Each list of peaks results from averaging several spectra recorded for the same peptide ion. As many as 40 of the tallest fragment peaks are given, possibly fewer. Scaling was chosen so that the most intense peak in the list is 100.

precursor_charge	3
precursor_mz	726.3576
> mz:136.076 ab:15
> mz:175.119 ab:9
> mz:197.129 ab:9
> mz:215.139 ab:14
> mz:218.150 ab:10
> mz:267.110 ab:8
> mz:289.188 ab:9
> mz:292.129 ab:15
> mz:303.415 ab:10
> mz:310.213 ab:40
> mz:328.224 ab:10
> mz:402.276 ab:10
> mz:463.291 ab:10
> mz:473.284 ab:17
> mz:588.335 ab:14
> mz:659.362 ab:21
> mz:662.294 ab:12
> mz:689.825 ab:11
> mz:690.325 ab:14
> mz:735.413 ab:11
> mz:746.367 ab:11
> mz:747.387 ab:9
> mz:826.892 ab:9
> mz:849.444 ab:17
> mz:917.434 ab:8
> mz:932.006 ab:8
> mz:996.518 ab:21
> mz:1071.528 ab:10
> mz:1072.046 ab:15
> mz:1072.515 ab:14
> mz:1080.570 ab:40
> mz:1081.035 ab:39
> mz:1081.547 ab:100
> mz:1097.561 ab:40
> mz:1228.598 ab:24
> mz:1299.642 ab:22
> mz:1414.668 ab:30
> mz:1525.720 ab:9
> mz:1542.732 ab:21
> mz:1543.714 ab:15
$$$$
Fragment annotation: 218.150 = y2+ +AK | 289.188 = y3+ +A | 402.276 = y4+ +L | 588.335 = y6+ +GE | 735.413 = y7+ +F | 849.444 = y8+ +N | 996.518 = y9+ +F | 1097.561 = y10+ +T | 215.139 = b2+ +LT | 328.224 = b3+ +I | 197.129 = b2-H2O+ | 310.213 = b3-H2O+ | 473.284 = b4-H2O+ | 1525.720 = b13-CH4SO+ | 136.076 = immonium Y
Peptide call: LTIYQQDAM[Oxidation]TFNFGELAAK
Estimated confidence: high, 99%
Modifications: oxidation on M9; Theoretical neutral mass: 2176.0511 Da; Cleavages seen: 10 of 18; Residues whose order the peaks leave open: L1-T2, Y4-M9, G14-E15, A18-K19

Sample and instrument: The sample is from Escherichia coli. Frag. method: HCD.